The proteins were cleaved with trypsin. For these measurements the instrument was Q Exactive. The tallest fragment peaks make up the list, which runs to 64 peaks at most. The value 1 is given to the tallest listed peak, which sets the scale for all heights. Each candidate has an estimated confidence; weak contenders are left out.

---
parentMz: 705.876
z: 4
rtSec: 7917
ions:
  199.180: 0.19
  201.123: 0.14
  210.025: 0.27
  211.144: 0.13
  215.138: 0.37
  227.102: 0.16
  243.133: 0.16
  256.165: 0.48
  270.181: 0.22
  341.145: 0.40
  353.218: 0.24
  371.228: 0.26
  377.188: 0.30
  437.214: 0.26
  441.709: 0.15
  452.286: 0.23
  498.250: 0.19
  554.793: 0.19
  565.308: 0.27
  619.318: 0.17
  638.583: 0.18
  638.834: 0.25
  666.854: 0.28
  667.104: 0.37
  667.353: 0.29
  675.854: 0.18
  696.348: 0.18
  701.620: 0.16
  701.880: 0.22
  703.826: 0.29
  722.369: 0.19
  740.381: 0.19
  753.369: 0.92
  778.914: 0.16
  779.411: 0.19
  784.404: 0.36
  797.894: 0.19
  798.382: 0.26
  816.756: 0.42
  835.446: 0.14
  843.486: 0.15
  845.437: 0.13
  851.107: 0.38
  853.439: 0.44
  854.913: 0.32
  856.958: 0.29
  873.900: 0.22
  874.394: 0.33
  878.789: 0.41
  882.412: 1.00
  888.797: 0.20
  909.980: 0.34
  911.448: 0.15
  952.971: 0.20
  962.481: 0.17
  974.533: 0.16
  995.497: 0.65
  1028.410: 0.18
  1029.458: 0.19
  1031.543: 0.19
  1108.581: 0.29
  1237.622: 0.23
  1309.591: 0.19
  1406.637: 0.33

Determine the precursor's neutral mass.
M = (m/z − 1.00728) × 4 = 2819.475 Da.

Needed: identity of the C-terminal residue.
Arginine [R].

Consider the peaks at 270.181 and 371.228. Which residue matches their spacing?
The difference is 101.047, which corresponds to threonine (T), residue mass 101.048.

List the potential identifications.
GVITVKDGKTLNDELEIIEGMKFDR (99%)

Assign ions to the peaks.
201.123 = TV internal; 215.138 = IT internal; 243.133 = EL internal; 270.181 = b3; 353.218 = b4-H2O; 371.228 = b4; 377.188 = y6²⁺; 437.214 = y3; 441.709 = y7²⁺; 452.286 = b5-H2O; 498.250 = y8²⁺; 554.793 = y9²⁺; 565.308 = y4; 619.318 = y10²⁺; 638.583 = y22⁴⁺; 638.834 = y22⁴⁺+i; 666.854 = y11-H2O²⁺; 667.353 = y11-H2O²⁺+i; 675.854 = y11²⁺; 696.348 = y5; 701.620 = precursor-NH3⁴⁺; 740.381 = y12²⁺; 753.369 = y6; 784.404 = y20³⁺; 797.894 = y13²⁺; 851.107 = y22³⁺; 854.913 = y14²⁺; 856.958 = b16²⁺; 882.412 = y7; 888.797 = y23³⁺; 911.448 = y15²⁺; 952.971 = y16-H2O²⁺; 995.497 = y8; 1108.581 = y9; 1237.622 = y10